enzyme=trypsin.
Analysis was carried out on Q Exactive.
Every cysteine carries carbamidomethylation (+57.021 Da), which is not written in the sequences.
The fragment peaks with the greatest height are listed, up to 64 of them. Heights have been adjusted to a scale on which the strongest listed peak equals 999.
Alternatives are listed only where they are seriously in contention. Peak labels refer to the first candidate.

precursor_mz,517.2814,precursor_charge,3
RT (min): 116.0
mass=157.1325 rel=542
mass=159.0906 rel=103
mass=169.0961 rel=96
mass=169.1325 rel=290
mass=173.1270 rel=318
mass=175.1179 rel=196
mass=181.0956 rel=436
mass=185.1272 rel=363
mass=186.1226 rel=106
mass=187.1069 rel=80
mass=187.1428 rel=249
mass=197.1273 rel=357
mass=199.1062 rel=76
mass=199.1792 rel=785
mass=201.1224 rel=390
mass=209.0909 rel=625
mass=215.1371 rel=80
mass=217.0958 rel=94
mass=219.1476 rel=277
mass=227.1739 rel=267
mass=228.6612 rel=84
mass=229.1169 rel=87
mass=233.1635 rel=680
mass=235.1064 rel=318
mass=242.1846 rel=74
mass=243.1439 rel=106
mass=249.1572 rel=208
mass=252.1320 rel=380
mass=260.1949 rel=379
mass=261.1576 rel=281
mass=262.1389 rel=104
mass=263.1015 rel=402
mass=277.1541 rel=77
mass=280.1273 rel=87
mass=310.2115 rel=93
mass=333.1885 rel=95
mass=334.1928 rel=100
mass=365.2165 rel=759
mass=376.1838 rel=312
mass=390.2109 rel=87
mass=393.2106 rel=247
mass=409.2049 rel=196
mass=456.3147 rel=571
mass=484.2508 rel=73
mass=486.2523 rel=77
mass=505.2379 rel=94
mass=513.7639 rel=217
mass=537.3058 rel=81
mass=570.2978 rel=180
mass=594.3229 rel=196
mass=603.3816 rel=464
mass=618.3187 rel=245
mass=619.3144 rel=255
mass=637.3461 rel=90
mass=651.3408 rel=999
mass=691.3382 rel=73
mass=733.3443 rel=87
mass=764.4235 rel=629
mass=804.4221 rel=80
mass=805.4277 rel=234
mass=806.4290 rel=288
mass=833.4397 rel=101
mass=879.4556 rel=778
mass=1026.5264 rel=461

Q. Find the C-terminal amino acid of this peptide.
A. That is lysine (K).

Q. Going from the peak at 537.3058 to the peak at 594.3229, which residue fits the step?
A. The two peaks differ by 57.0171; this matches glycine (G), residue mass 57.0215.

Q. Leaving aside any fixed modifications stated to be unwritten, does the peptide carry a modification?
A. No, none to report.

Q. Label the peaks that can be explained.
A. 262.1389 = y2+ +DK, 409.2049 = y3+ +F, 537.3058 = y4+ +K, 594.3229 = y5+ +G, 651.3408 = y6+ +G, 764.4235 = y7+ +L, 879.4556 = y8+ +D, 1026.5264 = y9+ +F, 513.7639 = y9++, 570.2978 = y10++ +I, 209.0909 = b2-H2O+, 280.1273 = b3-H2O+, 393.2106 = b4-H2O+, 199.1062 = a2+, 243.1439 = int GGK, 333.1885 = int GKF, 376.1838 = int IFD, 390.2109 = int GGKF

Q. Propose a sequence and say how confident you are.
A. EPALIFDLGGKFDK
Confidence: almost certain
Could also be: none found